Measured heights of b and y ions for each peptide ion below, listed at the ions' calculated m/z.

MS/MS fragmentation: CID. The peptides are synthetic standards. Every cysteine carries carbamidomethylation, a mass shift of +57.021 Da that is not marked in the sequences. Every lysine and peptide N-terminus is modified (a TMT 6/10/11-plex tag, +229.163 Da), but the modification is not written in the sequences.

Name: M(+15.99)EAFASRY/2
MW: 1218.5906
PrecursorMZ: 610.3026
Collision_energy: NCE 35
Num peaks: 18
182.081 8 y1+
248.629 10 y4++
322.164 4 y5++
338.182 8 y2+
357.682 3 y6++
377.206 18 b1+
422.203 1 y7++
425.214 14 y3+
496.251 13 y4+
506.248 72 b2+
519.766 100 b7++
643.320 17 y5+
714.357 87 y6+
724.354 30 b4+
795.391 44 b5+
843.400 38 y7+
882.423 17 b6+
1038.524 3 b7+

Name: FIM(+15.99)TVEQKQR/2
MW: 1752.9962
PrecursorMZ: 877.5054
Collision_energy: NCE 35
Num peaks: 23
303.178 2 y2+
377.239 17 b1+
490.323 17 b2+
508.806 2 y6++
559.330 1 y7++
632.848 2 y8++
637.358 4 b3+
660.435 5 y3+
689.390 1 y9++
726.420 2 b8++
738.406 5 b4+
788.494 50 y4+
790.450 10 b9++
837.474 100 b5+
917.537 15 y5+
966.517 26 b6+
1016.605 9 y6+
1094.575 3 b7+
1117.653 16 y7+
1264.688 8 y8+
1377.772 15 y9+
1451.833 2 b8+
1579.892 11 b9+